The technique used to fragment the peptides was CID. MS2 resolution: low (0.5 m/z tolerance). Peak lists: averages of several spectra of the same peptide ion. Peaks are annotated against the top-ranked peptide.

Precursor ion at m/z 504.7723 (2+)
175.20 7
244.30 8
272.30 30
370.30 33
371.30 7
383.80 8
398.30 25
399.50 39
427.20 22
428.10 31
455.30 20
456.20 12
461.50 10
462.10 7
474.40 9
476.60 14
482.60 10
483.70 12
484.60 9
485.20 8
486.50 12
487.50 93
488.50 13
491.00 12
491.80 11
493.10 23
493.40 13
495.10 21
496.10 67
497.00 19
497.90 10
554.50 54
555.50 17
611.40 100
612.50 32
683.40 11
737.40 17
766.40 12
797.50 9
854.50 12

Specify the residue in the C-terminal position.
Arginine, symbol R.

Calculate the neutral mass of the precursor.
The m/z less the proton mass (1.00728), all multiplied by 2, is 1007.530 Da.

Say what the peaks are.
175.20 y1 +R | 272.30 y2 +P | 554.50 y5 +PGK | 611.40 y6 +G | 797.50 y7 +W | 399.50 y7²⁺ | 854.50 y8 +G | 428.10 y8²⁺ | 476.60 y9²⁺ +P | 398.30 b4 | 455.30 b5 +G | 737.40 b8 +PGK | 370.30 a4 | 496.10 parent-H2O²⁺ | 555.50 y5 iso1 | 612.50 y6 iso1

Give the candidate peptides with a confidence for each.
* GPGWGPGKPR (confident, 99%)